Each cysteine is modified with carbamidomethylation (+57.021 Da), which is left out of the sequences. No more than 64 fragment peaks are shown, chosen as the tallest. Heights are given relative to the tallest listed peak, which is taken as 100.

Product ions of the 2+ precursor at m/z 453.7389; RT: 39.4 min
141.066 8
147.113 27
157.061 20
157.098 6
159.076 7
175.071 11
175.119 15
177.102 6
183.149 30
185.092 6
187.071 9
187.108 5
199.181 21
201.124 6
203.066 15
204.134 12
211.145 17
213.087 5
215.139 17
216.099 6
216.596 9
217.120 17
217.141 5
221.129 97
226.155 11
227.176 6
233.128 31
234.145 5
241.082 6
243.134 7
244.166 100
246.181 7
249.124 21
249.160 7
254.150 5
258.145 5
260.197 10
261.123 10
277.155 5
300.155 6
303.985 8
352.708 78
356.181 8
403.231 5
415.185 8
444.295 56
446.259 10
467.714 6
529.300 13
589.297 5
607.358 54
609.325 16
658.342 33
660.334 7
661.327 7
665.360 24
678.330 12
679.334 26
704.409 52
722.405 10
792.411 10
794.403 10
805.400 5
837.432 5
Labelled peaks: 175.119 [y1], 444.295 [y4], 607.358 [y5], 704.409 [y6], 352.708 [y6++], 203.066 [b2], 175.071 [a2]
Peptide call: SDPYGVIR, 98%
Modifications: none | Chemical formula: C40H63N11O13 | Intensity explained: 26% | Backbone bonds with an ion: 4 of 7 | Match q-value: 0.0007 | Protein: Extended synaptotagmin-2 (ESYT2, A0AAA9SS32) | Position in protein: 395-402 | Protein's organism: Bos taurus | Observed mass: 905.463 Da | Order taken from the database: S1-D2, G5-I7

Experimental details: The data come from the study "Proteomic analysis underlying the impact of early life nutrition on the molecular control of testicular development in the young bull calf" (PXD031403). Sample origin: Bos taurus. Conditions of this sample: material: testes parenchyma. Protease used: trypsin. Instrument: Q Exactive; fragmentation: HCD.